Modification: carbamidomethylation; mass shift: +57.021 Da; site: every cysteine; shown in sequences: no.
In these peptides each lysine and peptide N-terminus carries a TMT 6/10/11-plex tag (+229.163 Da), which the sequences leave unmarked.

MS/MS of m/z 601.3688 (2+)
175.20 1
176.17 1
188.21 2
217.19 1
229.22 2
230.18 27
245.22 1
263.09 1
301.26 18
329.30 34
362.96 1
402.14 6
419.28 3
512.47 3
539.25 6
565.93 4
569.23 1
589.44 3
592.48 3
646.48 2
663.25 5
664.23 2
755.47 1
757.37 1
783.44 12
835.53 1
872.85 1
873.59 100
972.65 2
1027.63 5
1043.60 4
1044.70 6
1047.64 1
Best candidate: VPLPFPFR
Confidence: secure
Formula: C58[13C]4H93N12[15N]O11 | Calculated mass: 1200.7222 Da | Cleavages seen: 4 of 7 | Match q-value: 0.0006 | From protein: Choice-of-anchor D domain (PAPYR_2452, A0ABQ8URC5) | Organism: Paratrimastix pyriformis | Observed mass: 1200.723 Da
Assignments: 301.26 a1, 329.30 b1, 402.14 y3-NH3, 419.28 y3, 539.25 b3, 592.48 prec-H2O^2, 663.25 y5, 664.23 y5 isotope, 783.44 b5, 873.59 y7, 1027.63 b7

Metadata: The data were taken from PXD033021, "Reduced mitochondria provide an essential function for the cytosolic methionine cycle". Species of origin: Paratrimastix pyriformis. Experimental condition: material: cells; tmt channels: differential centrifugation subcellular fractions (LOPIT). The protein sample was treated with trypsin for digestion. Tandem mass spectra were obtained on Orbitrap Fusion by means of CID fragmentation. Fragment tolerance: 0.5 m/z.